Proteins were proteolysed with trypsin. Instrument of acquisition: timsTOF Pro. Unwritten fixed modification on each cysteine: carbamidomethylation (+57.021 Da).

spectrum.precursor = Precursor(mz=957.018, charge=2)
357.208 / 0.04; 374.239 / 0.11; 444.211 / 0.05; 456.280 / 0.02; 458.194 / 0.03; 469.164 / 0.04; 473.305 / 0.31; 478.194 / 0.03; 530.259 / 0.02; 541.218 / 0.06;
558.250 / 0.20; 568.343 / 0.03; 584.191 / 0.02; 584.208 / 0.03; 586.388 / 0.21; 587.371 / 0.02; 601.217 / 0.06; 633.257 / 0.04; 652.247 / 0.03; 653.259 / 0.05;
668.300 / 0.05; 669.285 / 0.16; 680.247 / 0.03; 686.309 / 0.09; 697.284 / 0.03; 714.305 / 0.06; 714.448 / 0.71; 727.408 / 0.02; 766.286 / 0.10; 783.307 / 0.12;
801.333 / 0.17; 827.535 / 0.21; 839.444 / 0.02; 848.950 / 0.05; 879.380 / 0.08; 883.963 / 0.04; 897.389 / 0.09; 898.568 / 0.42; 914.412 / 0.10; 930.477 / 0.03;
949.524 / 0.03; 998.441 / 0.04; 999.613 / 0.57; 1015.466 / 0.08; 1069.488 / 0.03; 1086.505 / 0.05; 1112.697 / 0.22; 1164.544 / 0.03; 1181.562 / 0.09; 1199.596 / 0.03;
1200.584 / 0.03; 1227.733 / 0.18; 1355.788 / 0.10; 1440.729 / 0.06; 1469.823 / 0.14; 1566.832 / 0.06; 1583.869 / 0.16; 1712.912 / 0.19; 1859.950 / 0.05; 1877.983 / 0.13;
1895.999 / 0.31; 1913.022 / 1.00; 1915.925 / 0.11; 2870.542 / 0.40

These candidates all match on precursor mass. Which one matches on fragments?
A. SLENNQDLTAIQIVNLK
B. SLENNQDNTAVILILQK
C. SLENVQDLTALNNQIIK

(A)
Ion matches (b and y): 22 for A, 10 for B and 4 for C.

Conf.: 99%
What each peak is: {"parent": 1913.02, "y6": 714.45, "y9": 999.61, "y8": 898.57, "y4": 473.31, "y10": 1112.70, "y7": 827.54, "y5": 586.39, "b5": 558.25, "y15": 1712.91, "y11": 1227.73, "b7": 801.33, "b6-NH3": 669.29, "y14": 1583.87, "y13": 1469.82, "y3": 374.24, "y12": 1355.79, "b8": 914.41, "b6": 686.31, "b11-H2O": 1181.56, "b8-NH3": 897.39, "b9": 1015.47, "y14-NH3": 1566.83, "b5-NH3": 541.22, "b13": 1440.73, "b10": 1086.51, "b6-H2O": 668.30, "b4": 444.21, "y3-NH3": 357.21, "b9-NH3": 998.44, "b10-NH3": 1069.49, "b11": 1199.60, "a5": 530.26, "y4-NH3": 456.28}